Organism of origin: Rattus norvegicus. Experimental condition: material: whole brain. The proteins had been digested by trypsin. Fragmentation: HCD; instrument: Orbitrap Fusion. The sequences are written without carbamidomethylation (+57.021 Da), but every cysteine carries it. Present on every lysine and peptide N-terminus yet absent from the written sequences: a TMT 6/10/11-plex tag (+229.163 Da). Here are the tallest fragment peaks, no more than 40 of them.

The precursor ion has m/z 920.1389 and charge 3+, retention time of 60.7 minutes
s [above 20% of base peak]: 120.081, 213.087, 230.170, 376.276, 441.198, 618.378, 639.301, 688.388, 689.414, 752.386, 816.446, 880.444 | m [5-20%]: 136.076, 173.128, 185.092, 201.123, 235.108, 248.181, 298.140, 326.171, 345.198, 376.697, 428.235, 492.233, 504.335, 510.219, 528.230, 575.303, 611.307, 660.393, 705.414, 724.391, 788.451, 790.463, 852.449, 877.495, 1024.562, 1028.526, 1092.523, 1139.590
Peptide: DM[Oxidation]FLQPDLDSLVDFSTANQK - 99%
Elemental formula: C116[13C]8H194N26[15N]2O40S; Mass error: +0.4 ppm; Share of listed intensity explained: 90%; Cleavages seen: 14 of 19; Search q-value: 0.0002; Species: Rattus norvegicus; Order taken from the database: P6-D7, L8-V12
Annotation: 120.081 immonium F, 173.128 internal SL-CO, 185.092 internal PD-CO, 201.123 internal SL, 213.087 internal PD, 230.170 intact tag, 235.108 internal FS, 326.171 internal PDL, 345.198 b1, 376.276 y1, 428.235 b2-CH4SO, 441.198 internal PDLD, 492.233 b2, 504.335 y2, 528.230 internal PDLDS, 575.303 b3-CH4SO, 611.307 a3, 618.378 y3, 639.301 b3, 688.388 b4-CH4SO, 689.414 y4, 724.391 a4, 752.386 b4, 790.463 y5, 816.446 b5-CH4SO, 852.449 a5, 877.495 y6, 880.444 b5, 1024.562 y7, 1028.526 b7-CH4SO, 1092.523 b7, 1139.590 y8